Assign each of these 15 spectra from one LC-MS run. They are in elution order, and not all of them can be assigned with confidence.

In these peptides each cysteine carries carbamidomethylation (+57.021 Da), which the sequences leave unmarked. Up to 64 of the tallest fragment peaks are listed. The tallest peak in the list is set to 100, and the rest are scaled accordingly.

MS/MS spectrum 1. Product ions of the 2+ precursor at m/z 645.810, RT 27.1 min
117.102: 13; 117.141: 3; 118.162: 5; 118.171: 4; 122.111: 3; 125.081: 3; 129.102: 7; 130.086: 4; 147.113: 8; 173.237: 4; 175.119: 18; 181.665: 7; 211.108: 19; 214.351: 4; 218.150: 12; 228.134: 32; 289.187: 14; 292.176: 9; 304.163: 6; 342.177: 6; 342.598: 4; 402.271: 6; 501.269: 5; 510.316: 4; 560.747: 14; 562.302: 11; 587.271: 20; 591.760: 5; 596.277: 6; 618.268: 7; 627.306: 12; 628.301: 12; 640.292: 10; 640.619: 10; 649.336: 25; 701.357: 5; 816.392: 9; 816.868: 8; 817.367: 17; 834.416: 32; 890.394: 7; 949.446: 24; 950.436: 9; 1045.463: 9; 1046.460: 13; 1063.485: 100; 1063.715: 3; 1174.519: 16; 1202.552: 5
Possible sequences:
1. VQNN(+0.98)GQSCIAAK - 99%
Mods: deamidation on N4
Identified fragments: {"129.102": "y1-H2O", "130.086": "y1-NH3", "147.113": "y1", "211.108": "b2-NH3", "218.150": "y2", "228.134": "b2", "289.187": "y3", "342.177": "b3", "402.271": "y4", "562.302": "y5", "587.271": "y11-H2O^2", "596.277": "y11^2", "649.336": "y6", "834.416": "y8", "949.446": "y9", "1045.463": "y10-H2O", "1046.460": "y10-NH3", "1063.485": "y10", "1174.519": "y11-NH3"}

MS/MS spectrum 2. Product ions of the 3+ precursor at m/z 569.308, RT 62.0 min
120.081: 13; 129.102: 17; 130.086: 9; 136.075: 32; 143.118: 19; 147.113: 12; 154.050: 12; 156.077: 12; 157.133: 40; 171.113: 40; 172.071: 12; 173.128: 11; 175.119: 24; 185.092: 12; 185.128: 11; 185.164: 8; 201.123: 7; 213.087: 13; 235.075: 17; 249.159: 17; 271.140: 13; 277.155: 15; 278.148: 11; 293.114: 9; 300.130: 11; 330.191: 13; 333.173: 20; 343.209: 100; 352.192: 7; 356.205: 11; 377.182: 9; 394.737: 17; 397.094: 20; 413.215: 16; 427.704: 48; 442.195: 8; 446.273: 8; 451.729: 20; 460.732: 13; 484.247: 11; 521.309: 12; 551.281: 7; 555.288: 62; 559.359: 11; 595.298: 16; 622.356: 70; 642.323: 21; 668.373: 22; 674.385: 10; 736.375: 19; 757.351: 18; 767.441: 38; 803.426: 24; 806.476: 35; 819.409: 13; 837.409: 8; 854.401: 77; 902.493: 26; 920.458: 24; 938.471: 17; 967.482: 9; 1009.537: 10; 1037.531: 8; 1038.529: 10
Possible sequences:
1. RAQPDPATTVLPDPAR selected as M+1 - 99%
Mods: none
Identified fragments: {"175.119": "y1", "278.148": "y5^2", "333.173": "b6^2", "343.209": "y3", "356.205": "b3", "460.732": "b9-H2O^2", "555.288": "y5", "668.373": "y6", "736.375": "b7", "767.441": "y7", "819.409": "b8-H2O", "920.458": "b9-H2O", "938.471": "b9", "1009.537": "a10", "1037.531": "b10", "1038.529": "b10 iso1"}

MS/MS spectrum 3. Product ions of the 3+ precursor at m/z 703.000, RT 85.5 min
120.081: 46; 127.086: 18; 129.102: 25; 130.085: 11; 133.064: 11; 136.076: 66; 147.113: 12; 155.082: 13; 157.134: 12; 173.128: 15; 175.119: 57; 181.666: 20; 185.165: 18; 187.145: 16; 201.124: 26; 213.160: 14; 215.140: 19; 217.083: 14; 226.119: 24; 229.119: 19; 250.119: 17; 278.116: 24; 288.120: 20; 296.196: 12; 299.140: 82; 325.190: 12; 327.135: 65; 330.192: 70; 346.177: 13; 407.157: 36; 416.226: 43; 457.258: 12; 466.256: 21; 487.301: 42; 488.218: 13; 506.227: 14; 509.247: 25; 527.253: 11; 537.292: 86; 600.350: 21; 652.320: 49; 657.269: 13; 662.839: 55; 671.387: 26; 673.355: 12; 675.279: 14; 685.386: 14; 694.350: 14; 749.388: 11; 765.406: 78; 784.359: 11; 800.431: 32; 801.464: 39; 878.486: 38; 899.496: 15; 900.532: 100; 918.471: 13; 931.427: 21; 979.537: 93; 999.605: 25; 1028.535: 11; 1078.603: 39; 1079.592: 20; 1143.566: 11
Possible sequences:
1. NYEVPAAM(+15.99)ADEVEAALPGSR selected as M+1 - 99%
Mods: oxidation on M8
Identified fragments: {"136.076": "Imm-Y", "175.119": "y1", "250.119": "a2", "278.116": "b2", "407.157": "b3", "416.226": "y4", "488.218": "b4-H2O", "506.227": "b4", "600.350": "y6", "671.387": "y7", "800.431": "y8", "899.496": "y9", "1028.535": "y10", "1143.566": "y11"}

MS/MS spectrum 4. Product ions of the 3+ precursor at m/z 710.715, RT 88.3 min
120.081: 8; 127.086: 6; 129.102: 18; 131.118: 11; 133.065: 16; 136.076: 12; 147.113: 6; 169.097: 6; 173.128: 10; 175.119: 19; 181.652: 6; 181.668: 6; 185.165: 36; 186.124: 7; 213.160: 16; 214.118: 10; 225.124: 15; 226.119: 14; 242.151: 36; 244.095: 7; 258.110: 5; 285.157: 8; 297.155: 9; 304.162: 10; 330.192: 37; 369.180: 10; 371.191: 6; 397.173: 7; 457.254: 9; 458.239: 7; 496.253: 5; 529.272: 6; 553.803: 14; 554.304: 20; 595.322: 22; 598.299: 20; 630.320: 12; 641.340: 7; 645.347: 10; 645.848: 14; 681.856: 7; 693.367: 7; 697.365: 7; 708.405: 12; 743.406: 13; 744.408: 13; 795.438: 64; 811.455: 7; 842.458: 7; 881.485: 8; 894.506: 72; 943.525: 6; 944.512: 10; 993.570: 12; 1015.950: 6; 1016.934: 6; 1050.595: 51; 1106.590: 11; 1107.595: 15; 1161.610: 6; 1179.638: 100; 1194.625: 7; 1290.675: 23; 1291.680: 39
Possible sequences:
1. LVADGVNVAPSPQALVHAQDK selected as M+1 - 60%
2. LVADGVN(+0.98)VAPSPQALVHAQDK - 15%
3. LVADGVNVAPSPQ(+0.98)ALVHAQDK - 15%
Identified fragments (top candidate): {"129.102": "y1-H2O", "147.113": "y1", "185.165": "a2", "213.160": "b2", "553.803": "y10^2", "554.304": "y10^2 iso1", "598.299": "y5", "645.848": "y12^2", "697.365": "y6", "881.485": "y8", "1106.590": "y10", "1107.595": "y10 iso1", "1290.675": "y12", "1291.680": "y12 iso1"}

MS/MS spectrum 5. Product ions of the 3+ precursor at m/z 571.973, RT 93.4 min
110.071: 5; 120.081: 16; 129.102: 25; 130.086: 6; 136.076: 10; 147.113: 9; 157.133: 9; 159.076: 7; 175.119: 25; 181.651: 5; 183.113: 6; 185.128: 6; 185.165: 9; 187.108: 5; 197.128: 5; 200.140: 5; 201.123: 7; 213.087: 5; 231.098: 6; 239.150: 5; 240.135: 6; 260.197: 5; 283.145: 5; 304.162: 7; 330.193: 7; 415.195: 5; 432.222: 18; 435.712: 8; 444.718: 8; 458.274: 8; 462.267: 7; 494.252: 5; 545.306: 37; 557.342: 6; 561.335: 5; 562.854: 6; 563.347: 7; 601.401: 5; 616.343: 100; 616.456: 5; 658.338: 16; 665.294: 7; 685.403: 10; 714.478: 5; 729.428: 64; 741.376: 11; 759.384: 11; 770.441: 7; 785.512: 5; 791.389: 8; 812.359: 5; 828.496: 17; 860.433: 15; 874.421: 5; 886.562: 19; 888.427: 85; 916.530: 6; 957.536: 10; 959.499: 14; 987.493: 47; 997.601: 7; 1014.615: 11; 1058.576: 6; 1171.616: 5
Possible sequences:
1. GQMLEVGDVVQVSPVR selected as M+1 - 70%
2. LAQLDVSEEGLAALER - 5%
3. something unlisted - 25%
Different peptides fit this precursor.
Identified fragments (top candidate): {"175.119": "y1", "458.274": "y4", "557.342": "y5", "685.403": "y6", "812.359": "b8-H2O"}

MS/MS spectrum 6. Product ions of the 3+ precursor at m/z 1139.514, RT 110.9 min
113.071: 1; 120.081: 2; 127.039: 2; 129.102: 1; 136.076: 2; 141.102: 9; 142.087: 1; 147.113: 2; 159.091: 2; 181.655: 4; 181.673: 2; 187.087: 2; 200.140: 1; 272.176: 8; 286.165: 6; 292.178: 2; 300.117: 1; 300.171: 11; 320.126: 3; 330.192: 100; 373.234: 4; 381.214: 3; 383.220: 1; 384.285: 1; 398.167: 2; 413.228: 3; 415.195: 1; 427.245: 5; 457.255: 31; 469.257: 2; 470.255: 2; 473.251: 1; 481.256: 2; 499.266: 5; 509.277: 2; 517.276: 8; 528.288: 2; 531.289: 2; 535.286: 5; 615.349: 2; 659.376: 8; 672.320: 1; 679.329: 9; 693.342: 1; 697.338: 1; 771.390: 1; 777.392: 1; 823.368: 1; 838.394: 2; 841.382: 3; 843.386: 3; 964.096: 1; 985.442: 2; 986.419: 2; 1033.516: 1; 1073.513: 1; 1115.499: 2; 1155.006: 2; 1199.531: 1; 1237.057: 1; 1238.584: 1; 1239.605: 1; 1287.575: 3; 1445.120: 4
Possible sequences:
1. LWLDPSMTYSCAYFERPDMTLEEAQYAK selected as M+1 - 30%
2. something unlisted - 70%
Identified fragments: {"120.081": "Imm-F", "129.102": "y1-H2O", "136.076": "Imm-Y", "147.113": "y1", "159.091": "Imm-W", "200.140": "y2-H2O", "272.176": "a2", "300.171": "b2", "381.214": "y3", "509.277": "y4", "528.288": "b4", "838.394": "y7", "1155.006": "y19^2", "1445.120": "b24-H2O^2"}

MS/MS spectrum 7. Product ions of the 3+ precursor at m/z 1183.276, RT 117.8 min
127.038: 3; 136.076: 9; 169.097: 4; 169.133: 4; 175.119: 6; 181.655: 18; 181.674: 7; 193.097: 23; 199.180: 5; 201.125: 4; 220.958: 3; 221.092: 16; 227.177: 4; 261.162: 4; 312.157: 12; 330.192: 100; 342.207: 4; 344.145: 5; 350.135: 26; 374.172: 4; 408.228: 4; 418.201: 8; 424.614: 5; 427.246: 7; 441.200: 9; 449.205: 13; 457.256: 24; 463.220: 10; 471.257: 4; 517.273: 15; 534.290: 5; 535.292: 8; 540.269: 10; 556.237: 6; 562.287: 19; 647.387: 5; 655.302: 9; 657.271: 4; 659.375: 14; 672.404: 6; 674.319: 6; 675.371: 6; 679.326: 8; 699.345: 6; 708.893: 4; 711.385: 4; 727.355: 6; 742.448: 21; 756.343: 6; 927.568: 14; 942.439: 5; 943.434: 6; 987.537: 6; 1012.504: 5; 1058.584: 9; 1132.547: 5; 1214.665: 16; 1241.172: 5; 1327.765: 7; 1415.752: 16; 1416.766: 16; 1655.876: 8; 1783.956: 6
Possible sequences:
1. GYEVLLLTDPVDEVWVGM(+15.99)VPEFDGKPLQSVAK selected as M+1 - 85%
2. GYEVLLLTDPVDEVW(+15.99)VGMVPEFDGKPLQSVAK selected as M+1 - 5%
Localization is not certain.
Mods: oxidation on M18
Identified fragments (top candidate): {"136.076": "Imm-Y", "193.097": "a2", "201.125": "y2-NH3", "221.092": "b2", "312.157": "int(DPV)", "344.145": "int(VDE)", "350.135": "b3", "374.172": "int(PEF)", "441.200": "int(PVDE)", "449.205": "b4", "534.290": "a5", "535.292": "a5 iso1", "540.269": "int(PVDEV)", "562.287": "b5", "674.319": "int(PEFDGK)", "675.371": "b6", "742.448": "y7", "927.568": "y9", "1415.752": "y13", "1416.766": "y13 iso1"}

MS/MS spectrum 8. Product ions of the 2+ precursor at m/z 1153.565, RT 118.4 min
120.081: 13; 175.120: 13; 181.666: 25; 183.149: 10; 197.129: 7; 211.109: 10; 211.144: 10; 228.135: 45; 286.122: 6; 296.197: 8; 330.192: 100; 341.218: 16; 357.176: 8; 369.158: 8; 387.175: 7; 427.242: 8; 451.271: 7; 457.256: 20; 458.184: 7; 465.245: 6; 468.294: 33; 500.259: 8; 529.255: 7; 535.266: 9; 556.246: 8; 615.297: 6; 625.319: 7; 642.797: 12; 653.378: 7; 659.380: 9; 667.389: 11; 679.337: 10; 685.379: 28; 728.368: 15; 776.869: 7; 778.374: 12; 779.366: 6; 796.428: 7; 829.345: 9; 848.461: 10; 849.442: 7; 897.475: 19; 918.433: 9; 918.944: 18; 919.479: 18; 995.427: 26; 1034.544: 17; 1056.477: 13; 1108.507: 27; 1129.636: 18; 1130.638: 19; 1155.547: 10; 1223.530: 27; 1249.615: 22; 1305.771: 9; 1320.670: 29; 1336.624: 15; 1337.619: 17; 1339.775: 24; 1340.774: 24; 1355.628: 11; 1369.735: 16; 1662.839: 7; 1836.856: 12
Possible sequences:
1. LNLEPGMTLLDIGCGWGATMR selected as M+1 - 99%
Mods: only the fixed ones
Identified fragments: {"175.120": "y1", "211.109": "b2-NH3", "228.135": "b2", "286.122": "int(PGM)", "341.218": "b3", "357.176": "int(NLE)", "535.266": "y5", "778.374": "y7", "918.433": "y17^2", "995.427": "y9", "1108.507": "y10", "1223.530": "y11", "1336.624": "y12", "1337.619": "y12 iso1"}

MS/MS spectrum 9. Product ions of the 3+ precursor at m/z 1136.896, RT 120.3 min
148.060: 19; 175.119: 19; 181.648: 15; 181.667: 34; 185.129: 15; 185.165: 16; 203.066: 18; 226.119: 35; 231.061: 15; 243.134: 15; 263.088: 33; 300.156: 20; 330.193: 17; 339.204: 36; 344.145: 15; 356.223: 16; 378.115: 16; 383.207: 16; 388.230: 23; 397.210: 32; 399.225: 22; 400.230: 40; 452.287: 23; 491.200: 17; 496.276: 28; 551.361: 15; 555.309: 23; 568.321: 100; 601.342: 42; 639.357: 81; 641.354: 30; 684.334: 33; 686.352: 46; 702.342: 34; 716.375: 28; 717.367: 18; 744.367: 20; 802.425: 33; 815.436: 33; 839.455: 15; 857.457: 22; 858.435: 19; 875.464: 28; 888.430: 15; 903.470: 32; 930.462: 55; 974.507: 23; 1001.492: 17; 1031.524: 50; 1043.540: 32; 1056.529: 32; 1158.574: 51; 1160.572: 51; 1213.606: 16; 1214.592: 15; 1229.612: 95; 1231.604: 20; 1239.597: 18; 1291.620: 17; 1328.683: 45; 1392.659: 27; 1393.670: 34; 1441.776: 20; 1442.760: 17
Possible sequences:
1. ELLAQMPPFLTGGSMIETVTMEGATYAPAPQR selected as M+1 - 98%
Mods: none
Identified fragments: {"175.119": "y1", "243.134": "b2", "356.223": "b3", "383.207": "y3-NH3", "400.230": "y3", "555.309": "b5", "568.321": "y5", "639.357": "y6", "686.352": "b6", "802.425": "y7", "903.470": "y8", "974.507": "y9", "1031.524": "y10", "1160.572": "y11", "1291.620": "y12", "1392.659": "y13", "1393.670": "y13 iso1"}

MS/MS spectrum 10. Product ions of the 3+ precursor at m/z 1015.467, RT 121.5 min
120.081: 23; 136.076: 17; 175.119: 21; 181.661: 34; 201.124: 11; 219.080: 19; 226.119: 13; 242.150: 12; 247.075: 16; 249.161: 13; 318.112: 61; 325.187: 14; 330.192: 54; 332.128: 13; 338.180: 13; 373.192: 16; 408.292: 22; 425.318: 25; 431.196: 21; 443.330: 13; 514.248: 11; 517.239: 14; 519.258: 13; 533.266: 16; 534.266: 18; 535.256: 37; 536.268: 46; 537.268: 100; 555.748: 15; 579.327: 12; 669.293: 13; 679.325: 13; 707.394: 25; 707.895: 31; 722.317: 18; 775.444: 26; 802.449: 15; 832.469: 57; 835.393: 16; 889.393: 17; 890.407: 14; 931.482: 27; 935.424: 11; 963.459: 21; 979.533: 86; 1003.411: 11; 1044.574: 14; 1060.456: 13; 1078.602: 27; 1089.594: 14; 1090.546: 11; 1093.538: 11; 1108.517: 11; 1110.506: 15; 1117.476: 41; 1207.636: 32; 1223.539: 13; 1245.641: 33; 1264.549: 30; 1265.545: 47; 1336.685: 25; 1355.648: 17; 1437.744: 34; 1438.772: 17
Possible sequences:
1. LYSSEAATDVAMEAVQLFGGNGYMAEYR selected as M+1 - 90%
Mods: none
Identified fragments: {"120.081": "Imm-F", "136.076": "Imm-Y", "175.119": "y1", "249.161": "a2", "338.180": "y2", "669.293": "y5", "889.393": "y7", "1060.456": "y9", "1108.517": "b11", "1117.476": "y10", "1264.549": "y11", "1265.545": "y11 iso1"}

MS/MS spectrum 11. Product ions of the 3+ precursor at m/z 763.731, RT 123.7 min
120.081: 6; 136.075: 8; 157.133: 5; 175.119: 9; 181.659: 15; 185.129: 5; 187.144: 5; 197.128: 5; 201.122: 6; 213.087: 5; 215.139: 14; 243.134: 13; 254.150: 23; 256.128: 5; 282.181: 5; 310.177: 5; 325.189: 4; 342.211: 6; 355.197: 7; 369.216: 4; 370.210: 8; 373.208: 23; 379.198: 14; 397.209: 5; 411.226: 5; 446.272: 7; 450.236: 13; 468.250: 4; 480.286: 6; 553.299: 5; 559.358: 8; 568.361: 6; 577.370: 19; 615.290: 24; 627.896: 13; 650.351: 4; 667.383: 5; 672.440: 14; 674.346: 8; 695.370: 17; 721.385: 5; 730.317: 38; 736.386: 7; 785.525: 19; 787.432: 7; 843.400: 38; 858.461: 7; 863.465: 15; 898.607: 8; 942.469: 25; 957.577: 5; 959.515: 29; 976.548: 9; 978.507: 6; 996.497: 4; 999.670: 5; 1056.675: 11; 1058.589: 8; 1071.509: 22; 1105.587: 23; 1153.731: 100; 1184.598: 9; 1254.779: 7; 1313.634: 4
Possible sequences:
1. LAGGAPDLPALELEVLDYW(+3.99)SR - 85%
2. something unlisted - 15%
Mods: oxidation to kynurenine on W19
Identified fragments: {"136.075": "Imm-Y", "157.133": "a2", "175.119": "y1", "185.129": "b2", "282.181": "int(LPA)", "342.211": "a5", "370.210": "b5", "397.209": "int(APDL)", "411.226": "int(PALE)", "615.290": "y4", "695.370": "b8", "730.317": "y5", "843.400": "y6", "863.465": "b10", "942.469": "y7", "976.548": "b11", "1071.509": "y8", "1105.587": "b12", "1184.598": "y9", "1313.634": "y10"}

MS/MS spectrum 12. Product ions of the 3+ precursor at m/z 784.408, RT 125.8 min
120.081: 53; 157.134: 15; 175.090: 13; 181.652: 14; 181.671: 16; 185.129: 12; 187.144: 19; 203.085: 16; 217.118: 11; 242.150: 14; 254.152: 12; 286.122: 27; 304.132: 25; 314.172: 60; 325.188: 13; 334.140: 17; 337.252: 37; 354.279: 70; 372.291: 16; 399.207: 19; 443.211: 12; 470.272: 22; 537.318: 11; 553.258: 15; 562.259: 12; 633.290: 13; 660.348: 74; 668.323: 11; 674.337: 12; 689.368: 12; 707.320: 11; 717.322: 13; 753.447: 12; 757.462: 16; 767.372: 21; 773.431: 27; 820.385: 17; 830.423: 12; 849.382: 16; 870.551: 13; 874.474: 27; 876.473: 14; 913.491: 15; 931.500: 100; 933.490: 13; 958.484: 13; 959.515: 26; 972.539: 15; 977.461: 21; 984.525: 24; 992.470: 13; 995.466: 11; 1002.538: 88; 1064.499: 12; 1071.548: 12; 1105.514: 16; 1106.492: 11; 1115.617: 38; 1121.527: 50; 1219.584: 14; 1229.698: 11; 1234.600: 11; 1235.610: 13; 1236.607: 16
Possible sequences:
1. MATITDSFQQLLAGTLW(+3.99)RPPT - 90%
Mods: oxidation to kynurenine on W17
Identified fragments: {"120.081": "Imm-F", "157.134": "int(LA-CO)", "175.090": "a2", "185.129": "int(LA)", "203.085": "b2", "217.118": "y2", "242.150": "int(QL)", "286.122": "b3-H2O", "304.132": "b3", "314.172": "y3", "399.207": "b4-H2O", "470.272": "y4", "633.290": "b6", "660.348": "y5", "773.431": "y6", "849.382": "b8-H2O", "874.474": "y7", "913.491": "y8-H2O", "931.500": "y8", "984.525": "y9-H2O", "1002.538": "y9", "1105.514": "b10-H2O", "1106.492": "b10-NH3", "1115.617": "y10", "1219.584": "b11-NH3", "1236.607": "b11"}

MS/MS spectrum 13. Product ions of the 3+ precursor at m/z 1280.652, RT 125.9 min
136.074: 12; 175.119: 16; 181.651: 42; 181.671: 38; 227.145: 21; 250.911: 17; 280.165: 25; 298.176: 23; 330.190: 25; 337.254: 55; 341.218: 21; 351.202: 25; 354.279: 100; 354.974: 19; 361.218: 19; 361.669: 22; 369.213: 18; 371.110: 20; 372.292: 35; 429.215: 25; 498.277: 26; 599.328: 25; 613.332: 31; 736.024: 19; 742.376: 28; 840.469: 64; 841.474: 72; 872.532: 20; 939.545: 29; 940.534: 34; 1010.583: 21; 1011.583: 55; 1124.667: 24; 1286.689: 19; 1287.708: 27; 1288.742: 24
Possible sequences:
1. APTVMLESSGGLSLQTAATYAETGVDYLAVGALTHSVR selected as M+3 - 85%
2. something unlisted - 15%
Mods: none
Identified fragments: {"136.074": "Imm-Y", "175.119": "y1", "280.165": "int(PTV-H2O)", "298.176": "int(PTV)", "341.218": "a4", "351.202": "b4-H2O", "361.218": "y3", "369.213": "b4", "429.215": "int(PTVM)", "498.277": "y4", "599.328": "y5", "613.332": "b6", "742.376": "b7", "840.469": "y8", "841.474": "y8 iso1", "939.545": "y9", "1010.583": "y10", "1011.583": "y10 iso1"}

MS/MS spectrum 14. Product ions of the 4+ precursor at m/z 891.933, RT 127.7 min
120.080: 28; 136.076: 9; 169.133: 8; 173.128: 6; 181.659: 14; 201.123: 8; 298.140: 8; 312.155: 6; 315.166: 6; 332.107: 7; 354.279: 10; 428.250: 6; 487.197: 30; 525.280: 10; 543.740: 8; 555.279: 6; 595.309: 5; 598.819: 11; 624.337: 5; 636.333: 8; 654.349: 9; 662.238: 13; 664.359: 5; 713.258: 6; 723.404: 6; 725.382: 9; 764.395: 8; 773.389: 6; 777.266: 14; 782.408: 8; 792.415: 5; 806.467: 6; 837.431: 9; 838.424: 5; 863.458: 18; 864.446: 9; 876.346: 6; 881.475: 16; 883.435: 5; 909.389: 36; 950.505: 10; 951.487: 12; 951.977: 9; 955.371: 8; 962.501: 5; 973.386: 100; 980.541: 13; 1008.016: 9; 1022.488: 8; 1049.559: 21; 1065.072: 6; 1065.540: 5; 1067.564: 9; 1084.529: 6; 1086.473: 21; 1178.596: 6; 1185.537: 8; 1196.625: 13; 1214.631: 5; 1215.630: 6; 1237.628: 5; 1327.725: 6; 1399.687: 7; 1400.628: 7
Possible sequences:
1. VGTPAEVAGVVSFLASEDASYISGAVIPVDGGMGM(+15.99)GH selected as M+1 - 50%
2. VGTPAEVAGVVSFLASEDASYISGAVIPVDGGM(+15.99)GMGH selected as M+1 - 35%
Localization is not certain.
Identified fragments (top candidate): {"120.080": "Imm-F", "136.076": "Imm-Y", "173.128": "int(IS-CO)", "201.123": "int(IS)", "298.140": "int(PAE)", "312.155": "int(PVD)", "315.166": "int(SGAV)", "332.107": "int(SED)", "487.197": "y10^2", "543.740": "y11^2", "555.279": "b6", "636.333": "b7-H2O", "654.349": "b7", "662.238": "y7", "725.382": "b8", "764.395": "b9-H2O", "777.266": "y8", "782.408": "b9", "863.458": "b10-H2O", "881.475": "b10", "909.389": "y10-CH4SO", "955.371": "y10-H2O", "973.386": "y10", "980.541": "b11", "1049.559": "b12-H2O", "1067.564": "b12", "1086.473": "y11", "1185.537": "y12", "1196.625": "b13-H2O", "1214.631": "b13", "1215.630": "b13 iso1", "1327.725": "b14", "1400.628": "y15"}

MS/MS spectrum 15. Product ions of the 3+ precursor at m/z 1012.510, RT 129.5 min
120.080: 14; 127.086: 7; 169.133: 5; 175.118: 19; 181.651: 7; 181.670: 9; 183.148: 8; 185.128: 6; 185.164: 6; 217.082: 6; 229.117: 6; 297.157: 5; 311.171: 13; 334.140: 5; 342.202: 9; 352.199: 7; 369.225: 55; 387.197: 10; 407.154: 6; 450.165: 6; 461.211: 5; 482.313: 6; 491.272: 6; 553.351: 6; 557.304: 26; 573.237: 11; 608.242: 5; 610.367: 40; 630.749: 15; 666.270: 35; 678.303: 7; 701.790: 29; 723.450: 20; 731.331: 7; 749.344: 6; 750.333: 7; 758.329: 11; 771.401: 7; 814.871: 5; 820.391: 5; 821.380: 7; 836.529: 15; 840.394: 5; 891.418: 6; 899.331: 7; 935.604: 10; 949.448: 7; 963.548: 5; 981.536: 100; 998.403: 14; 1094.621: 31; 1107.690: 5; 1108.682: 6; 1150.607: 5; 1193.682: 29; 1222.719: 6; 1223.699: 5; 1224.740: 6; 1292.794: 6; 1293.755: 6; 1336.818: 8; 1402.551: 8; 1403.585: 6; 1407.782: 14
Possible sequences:
1. LM(+15.99)AEMSGM(+31.99)VFDAALIDVVLPLVDGLPDR - 25%
2. LM(+15.99)AEM(+31.99)SGMVFDAALIDVVLPLVDGLPDR - 10%
3. something unlisted - 65%
Localization is not certain.
Identified fragments (top candidate): {"120.080": "Imm-F", "175.118": "y1", "334.140": "int(FDA)", "342.202": "int(LID)", "387.197": "y3", "461.211": "b4", "491.272": "y9^2", "557.304": "y5", "771.401": "y7", "899.331": "b8", "981.536": "y9", "998.403": "b9", "1094.621": "y10", "1150.607": "y21^2", "1193.682": "y11", "1402.551": "b13", "1407.782": "y13"}

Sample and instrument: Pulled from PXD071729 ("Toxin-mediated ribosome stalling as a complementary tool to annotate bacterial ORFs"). Source organism: Mycobacterium tuberculosis H37Rv. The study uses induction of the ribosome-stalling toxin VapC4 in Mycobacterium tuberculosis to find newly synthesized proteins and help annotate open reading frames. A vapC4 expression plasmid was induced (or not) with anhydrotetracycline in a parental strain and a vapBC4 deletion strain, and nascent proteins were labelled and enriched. Peptides were generated by digestion with trypsin. The experiment used Orbitrap Eclipse as its mass spectrometer.